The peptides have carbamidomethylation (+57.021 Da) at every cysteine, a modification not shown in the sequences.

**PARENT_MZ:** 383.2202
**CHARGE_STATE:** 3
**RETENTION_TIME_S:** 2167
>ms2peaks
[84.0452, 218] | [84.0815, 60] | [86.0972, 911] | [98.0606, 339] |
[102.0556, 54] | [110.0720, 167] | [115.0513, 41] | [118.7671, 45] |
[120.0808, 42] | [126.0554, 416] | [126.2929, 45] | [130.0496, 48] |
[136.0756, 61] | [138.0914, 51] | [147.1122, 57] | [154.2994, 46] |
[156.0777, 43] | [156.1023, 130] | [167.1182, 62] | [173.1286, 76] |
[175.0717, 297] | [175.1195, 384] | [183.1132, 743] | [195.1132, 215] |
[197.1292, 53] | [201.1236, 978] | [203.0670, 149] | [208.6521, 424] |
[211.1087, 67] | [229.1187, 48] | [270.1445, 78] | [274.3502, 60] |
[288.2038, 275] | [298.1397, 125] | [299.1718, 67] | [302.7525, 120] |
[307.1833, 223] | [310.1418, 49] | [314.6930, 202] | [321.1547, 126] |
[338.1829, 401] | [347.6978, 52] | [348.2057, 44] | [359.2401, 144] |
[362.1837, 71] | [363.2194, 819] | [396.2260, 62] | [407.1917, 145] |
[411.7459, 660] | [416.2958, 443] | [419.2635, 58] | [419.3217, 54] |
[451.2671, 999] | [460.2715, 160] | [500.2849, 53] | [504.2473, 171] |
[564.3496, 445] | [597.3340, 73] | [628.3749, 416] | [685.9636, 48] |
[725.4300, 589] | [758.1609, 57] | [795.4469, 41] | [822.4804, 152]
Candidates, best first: {"EVPPPPDLRK": "confident, 99%"}
Mods: none | Elemental formula: C52H86N14O15 | Mass error: -0.8 ppm | Bond coverage: 6 of 9 | Protein match: Stretchin-Mlck, isoform R (Strn-Mlck, A1ZA73) | Location: 1498-1507 | Species: Drosophila melanogaster | Measured neutral mass: 1146.639 Da
Fragment annotation: y8-H2O^2 451.27; a2 201.12; imm L/I 86.10; y6^2 363.22; y7^2 411.75; y6 725.43; y3 416.30; y3^2 208.65; y5 628.37; y8^3 307.18; imm E-H2O 84.05; int(PP) 195.11; y5^2 314.69; int(PPPPD) 504.25; y8^2 460.27; y7 822.48; int(PPPD) 407.19; b2-H2O 211.11; int(PP-CO) 167.12; imm K-NH3 84.08; y1 147.11; a1 102.06; int(VP) 197.13; int(PPD) 310.14; b2 229.12

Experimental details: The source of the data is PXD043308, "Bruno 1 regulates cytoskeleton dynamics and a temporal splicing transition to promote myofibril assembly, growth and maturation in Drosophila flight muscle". The biological material was derived from Drosophila melanogaster. Digestion: trypsin. These are HCD spectra acquired on Q Exactive HF.